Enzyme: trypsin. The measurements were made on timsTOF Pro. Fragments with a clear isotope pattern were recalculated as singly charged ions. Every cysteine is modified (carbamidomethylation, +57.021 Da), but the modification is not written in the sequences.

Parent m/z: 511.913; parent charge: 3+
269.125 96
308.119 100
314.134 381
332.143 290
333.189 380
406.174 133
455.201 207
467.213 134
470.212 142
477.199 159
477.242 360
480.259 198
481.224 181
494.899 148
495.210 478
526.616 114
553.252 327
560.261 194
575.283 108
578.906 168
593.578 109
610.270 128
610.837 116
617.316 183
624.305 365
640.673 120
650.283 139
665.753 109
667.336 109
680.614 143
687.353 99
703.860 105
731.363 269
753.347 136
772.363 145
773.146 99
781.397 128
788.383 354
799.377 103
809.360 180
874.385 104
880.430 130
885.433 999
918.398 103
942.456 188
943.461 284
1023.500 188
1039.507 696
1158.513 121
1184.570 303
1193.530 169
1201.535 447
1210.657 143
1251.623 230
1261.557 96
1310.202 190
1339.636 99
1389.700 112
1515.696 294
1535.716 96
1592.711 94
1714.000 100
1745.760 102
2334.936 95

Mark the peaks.
- 333.19: y2
- 480.26: y3
- 617.32: y4
- 731.36: y5
- 788.38: y6
- 885.43: y7
- 942.46: y8
- 1039.51: y9
- 1339.64: y11
- 332.14: b3
- 495.21: b4
- 1201.54: b11
- 314.13: b3-18
- 477.20: b4-18
- 467.21: a4
- 269.13: PGN internal
- 455.20: HYPG internal
- 553.25: PGNHF internal

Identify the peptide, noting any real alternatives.
GHHYPGPGNHFWK, 0.99

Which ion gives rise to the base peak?
Ion y7 is the peak at m/z 885.433: the last 7 residues (PGNHFWK), charge 1+.

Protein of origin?
G/T mismatch-specific thymine DNA glycosylase (Tdg, P56581), residues 160 to 172.

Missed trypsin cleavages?
There are none.

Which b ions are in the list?
b3, b4 and b11.